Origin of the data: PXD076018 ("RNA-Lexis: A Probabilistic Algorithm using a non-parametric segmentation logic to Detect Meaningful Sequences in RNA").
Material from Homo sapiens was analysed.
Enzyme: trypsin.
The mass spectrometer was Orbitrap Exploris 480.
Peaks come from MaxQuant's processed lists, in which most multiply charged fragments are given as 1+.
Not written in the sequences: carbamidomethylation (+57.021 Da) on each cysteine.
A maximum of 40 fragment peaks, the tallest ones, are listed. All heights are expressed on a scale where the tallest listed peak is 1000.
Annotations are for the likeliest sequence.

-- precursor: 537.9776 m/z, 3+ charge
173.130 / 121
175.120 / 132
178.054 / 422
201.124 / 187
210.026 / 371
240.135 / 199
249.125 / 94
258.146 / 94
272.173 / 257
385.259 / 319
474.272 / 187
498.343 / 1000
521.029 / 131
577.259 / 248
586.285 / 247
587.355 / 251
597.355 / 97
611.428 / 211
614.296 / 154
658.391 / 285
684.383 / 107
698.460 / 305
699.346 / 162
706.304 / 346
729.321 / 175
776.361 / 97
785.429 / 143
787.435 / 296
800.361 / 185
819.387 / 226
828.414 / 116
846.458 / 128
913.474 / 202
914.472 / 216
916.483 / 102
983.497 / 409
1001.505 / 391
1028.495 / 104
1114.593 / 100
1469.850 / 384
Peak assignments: 175.120 [y1 +R], 272.173 [y2 +P], 385.259 [y3 +I], 498.343 [y4 +L], 611.428 [y5 +I], 698.460 [y6 +S], 1469.850 [y14], 597.355 [b7], 684.383 [b8 +S], 785.429 [b9 +T], 914.472 [b10 +E], 1001.505 [b11 +S], 1114.593 [b12 +I], 983.497 [b11-H2O], 173.130 [int. LS-CO], 201.124 [int. LS], 240.135 [int. GLS-H2O], 258.146 [int. GLS]
Interpretation: AAGARGLSTESILIPR (near certain, 99%)
PTMs: none; Calculated mass: 1610.9104 Da; Share of listed intensity explained: 51%; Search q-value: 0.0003; Neutral mass: 1610.911 Da